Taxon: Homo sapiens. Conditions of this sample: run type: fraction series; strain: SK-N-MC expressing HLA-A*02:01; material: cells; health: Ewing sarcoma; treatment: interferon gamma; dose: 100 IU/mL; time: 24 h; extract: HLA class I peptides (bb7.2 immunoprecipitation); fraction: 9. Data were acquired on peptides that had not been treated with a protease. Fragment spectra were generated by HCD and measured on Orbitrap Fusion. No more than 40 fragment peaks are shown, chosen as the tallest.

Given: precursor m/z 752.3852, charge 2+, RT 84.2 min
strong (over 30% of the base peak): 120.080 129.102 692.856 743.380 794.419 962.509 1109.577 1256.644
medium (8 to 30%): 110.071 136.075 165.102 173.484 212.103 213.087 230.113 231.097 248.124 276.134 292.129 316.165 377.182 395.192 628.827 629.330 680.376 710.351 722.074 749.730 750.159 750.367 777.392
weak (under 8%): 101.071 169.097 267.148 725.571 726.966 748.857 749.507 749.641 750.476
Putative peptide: KLYQFNPAFFQT (prob. 0.99)
Elemental formula: C74H102N16O18 | Calculated monoisotopic mass: 1502.7558 Da | Explained intensity: 79% | Bonds covered: 6 of 11 | From protein: Eukaryotic translation initiation factor 3 subunit K (EIF3K, Q9UBQ5) | Measured neutral mass: 1502.756 Da
Fragment annotation: immonium Q (101.071); immonium F (120.080); immonium Y (136.075); internal-PA (169.097); internal-NP (212.103); y(2)-H2O (230.113); y(2)-NH3 (231.097); y(2) (248.124); internal-QF (276.134); internal-YQ (292.129); internal-PAF (316.165); y(3)-H2O (377.182); y(3) (395.192); b(10) 2+ (628.827); b(10) 2+ isotope (629.330); b(5) (680.376); b(11) 2+ (692.856); y(6) (710.351); prec-H2O 2+ (743.380); b(6)-NH3 (777.392); b(6) (794.419); b(8) (962.509); b(9) (1109.577); b(10) (1256.644)